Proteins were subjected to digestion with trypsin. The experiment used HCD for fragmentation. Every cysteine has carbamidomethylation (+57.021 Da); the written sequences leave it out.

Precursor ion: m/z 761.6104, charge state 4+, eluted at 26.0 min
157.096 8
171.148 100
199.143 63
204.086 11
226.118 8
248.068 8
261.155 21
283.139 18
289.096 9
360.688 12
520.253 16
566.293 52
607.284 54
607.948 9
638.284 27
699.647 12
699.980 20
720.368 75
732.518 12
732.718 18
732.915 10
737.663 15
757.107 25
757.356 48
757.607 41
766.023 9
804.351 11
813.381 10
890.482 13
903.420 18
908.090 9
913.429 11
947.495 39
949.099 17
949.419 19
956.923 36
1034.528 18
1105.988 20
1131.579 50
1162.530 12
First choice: VVVCQEHSCKP[Oxidation]GQVCQPSGGILSCVNK (prob. 35%)
Fragment assignments: 171.148 = a2; 199.143 = b2; 226.118 = int. QP; 248.068 = int. SC; 261.155 = y2; 289.096 = int. CQ; 360.688 = y6(2+); 520.253 = y4; 566.293 = y11(2+); 607.284 = y5; 638.284 = b16(3+); 699.647 = b18(3+); 699.980 = b18(3+) isotope; 720.368 = y6; 737.663 = b20(3+); 757.107 = prec-H2O(4+); 757.356 = prec-NH3(4+); 757.607 = prec-NH3(4+) isotope; 890.482 = y8; 947.495 = y9; 949.099 = y25(3+); 956.923 = b16(2+); 1034.528 = y10; 1105.988 = b20(2+); 1131.579 = y11; 1162.530 = b21(2+)